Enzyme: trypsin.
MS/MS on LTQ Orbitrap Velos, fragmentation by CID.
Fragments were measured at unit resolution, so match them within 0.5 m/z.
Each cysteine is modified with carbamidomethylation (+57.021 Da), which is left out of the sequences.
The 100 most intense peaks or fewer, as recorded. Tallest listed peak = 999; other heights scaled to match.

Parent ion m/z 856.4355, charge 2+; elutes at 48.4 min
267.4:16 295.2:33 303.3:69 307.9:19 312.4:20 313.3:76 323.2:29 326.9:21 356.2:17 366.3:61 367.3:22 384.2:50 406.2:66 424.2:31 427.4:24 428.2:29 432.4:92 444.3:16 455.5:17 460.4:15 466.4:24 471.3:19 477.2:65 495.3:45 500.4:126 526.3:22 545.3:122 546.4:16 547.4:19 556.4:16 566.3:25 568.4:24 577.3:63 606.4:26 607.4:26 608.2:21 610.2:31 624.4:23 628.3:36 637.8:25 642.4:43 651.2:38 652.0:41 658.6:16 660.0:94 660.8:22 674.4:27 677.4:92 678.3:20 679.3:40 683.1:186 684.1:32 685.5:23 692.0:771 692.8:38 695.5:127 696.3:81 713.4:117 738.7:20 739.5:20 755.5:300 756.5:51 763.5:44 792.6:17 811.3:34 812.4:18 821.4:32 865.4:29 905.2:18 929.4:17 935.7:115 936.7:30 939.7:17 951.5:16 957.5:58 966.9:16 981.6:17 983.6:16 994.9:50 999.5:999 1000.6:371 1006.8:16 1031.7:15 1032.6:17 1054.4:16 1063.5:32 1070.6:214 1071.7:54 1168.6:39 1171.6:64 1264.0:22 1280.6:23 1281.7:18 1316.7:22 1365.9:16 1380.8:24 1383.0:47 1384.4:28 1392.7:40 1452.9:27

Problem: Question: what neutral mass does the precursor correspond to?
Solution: Taking the proton mass 1.00728 off the m/z and then multiplying by 2 gives 1710.856 Da.

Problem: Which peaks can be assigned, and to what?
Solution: 303.3 (y2), 432.4 (y3), 545.3 (y4), 755.5 (y6), 999.5 (y8), 500.4 (y8++), 1070.6 (y9), 1171.6 (y10), 692.0 (y12++), 427.4 (b4), 642.4 (b6), 713.4 (b7), 957.5 (b9), 1280.6 (b12), 683.1 (y12-H2O++), 624.4 (b6-H2O), 695.5 (b7-H2O), 1392.7 (b13-NH3), 546.4 (y4 M+1), 1000.6 (y8 M+1), 1071.7 (y9 M+1), 1281.7 (b12 M+1)

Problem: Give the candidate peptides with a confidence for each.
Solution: SLEPNTAPM(+15.99)PLLEQR (prob. 99%)

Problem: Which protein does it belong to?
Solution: LITAF domain-containing protein (A0A5G2QYT7), residues 13 to 27.